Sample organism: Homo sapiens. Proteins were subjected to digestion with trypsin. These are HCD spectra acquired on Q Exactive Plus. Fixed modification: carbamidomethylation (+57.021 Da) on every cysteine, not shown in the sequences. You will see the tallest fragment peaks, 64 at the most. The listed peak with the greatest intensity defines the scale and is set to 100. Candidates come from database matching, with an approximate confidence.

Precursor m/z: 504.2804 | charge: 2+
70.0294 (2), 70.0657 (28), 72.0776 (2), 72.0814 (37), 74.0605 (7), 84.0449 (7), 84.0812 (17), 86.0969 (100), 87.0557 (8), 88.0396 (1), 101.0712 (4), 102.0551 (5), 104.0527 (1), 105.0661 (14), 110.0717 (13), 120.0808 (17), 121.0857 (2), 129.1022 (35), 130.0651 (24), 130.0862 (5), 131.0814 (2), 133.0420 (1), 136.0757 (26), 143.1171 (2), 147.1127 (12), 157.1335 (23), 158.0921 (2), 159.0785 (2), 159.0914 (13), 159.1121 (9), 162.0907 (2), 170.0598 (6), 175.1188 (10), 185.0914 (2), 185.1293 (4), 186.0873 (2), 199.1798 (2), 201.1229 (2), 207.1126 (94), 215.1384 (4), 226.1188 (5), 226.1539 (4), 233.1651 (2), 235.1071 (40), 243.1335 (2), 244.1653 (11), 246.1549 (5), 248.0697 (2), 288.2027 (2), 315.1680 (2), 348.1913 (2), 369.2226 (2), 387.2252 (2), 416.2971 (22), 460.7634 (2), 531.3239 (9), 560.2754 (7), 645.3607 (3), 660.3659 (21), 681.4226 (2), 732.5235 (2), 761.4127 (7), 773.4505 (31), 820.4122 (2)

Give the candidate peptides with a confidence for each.
#1 SFLEDIRK (confidence 99%)

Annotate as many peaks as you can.
86.10 is immonium L/I; 207.11 is a2; 235.11 is b2; 129.10 is y1-H2O; 773.45 is y6; 416.30 is y3; 660.37 is y5; 120.08 is immonium F; 84.08 is immonium K-NH3; 147.11 is y1; 531.32 is y4; 84.04 is immonium E-H2O; 102.06 is immonium E; 130.09 is y1-NH3; 215.14 is int(LE-CO); 387.23 is y6^2; 243.13 is int(LE); 121.09 is immonium F M+1; 348.19 is b3; 460.76 is y7^2; 88.04 is immonium D

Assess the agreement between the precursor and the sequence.
We calculate m/z 504.2796, so the error is +1.5 ppm.

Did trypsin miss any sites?
1, on the C-terminal side of R7.